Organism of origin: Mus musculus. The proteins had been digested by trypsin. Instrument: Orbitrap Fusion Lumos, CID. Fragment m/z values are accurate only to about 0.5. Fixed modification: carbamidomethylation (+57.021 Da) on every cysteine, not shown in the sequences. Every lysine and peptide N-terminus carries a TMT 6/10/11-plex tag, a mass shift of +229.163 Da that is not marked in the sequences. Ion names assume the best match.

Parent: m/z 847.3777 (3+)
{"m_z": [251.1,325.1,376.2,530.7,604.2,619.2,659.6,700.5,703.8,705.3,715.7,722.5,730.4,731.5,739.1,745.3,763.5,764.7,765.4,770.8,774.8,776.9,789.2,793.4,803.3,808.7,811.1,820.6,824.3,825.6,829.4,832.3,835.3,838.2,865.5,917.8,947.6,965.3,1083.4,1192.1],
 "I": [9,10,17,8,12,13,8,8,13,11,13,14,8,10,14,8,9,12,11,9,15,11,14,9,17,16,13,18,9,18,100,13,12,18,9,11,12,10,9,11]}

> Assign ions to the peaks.
376.2 (y1 +K); 619.2 (y3 +EN); 835.3 (y5 +ES); 251.1 (b2 2+ +RD); 530.7 (b7 2+); 659.6 (b9 2+ +EE); 789.2 (b11 2+ +EE); 917.8 (b13 2+ +EE); 1083.4 (b16 2+ +SEN)

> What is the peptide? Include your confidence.
RDGDEEEEEEEEESENK
Probability correct: 99%

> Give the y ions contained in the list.
y1, y3 and y5.

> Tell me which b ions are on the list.
b2, b7, b9, b11, b13 and b16.

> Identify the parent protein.
Zinc finger E-box-binding homeobox 2 (Zeb2, Q9R0G7), residues 1154 to 1170.